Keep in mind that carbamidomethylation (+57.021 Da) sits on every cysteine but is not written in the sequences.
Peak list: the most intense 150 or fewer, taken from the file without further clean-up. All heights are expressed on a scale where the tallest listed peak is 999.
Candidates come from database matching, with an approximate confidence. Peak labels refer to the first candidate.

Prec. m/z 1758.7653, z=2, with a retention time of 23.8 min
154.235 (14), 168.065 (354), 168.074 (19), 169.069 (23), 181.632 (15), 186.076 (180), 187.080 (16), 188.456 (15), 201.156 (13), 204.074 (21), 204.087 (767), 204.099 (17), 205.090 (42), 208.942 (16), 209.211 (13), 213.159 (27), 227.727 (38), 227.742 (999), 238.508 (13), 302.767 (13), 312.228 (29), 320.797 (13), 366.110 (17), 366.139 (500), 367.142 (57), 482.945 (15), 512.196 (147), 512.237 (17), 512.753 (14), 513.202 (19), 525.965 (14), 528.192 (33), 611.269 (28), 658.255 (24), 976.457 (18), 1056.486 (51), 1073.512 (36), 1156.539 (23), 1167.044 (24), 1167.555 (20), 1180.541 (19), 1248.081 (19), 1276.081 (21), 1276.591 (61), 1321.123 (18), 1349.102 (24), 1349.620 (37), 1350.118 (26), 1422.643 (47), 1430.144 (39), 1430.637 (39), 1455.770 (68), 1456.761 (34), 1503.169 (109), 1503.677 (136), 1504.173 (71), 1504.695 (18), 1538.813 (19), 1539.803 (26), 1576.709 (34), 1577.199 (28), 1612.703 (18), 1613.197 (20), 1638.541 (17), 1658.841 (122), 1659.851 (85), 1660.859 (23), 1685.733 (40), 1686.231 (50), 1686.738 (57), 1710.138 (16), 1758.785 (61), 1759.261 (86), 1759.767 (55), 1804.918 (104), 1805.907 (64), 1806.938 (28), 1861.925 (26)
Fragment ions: 976.457: y9+, 1073.512: y10+ +P, 213.159: b2+ +VL, 312.228: b3+ +V, 1056.486: y10-NH3+, 168.065: HexNAc-2H2O, 186.076: HexNAc-H2O, 204.087: HexNAc, 366.139: HexHexNAc, 512.196: HexHexNAcFuc, 528.192: Hex2HexNAc, 1455.770: Y0+, 1658.841: Y1+, 1804.918: Y1+Fuc+, 1861.925: Y2+, 611.269: internal PPSEEA, 169.069: HexNAc-2H2O iso1, 187.080: HexNAc-H2O iso1, 205.090: HexNAc iso1, 367.142: HexHexNAc iso1, 513.202: HexHexNAcFuc iso1, 1456.761: Y0+ iso1, 1659.851: Y1+ iso1, 1660.859: Y1+ iso2, 1805.907: Y1+Fuc+ iso1
Proposed peptide: VLVAPPSEEANTTK with an N-glycan of about 2061 Da, composition not settled
Assignment confidence: 90%
Alternatives: none close

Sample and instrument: The proteins were cleaved with trypsin. How were the ions fragmented? By HCD.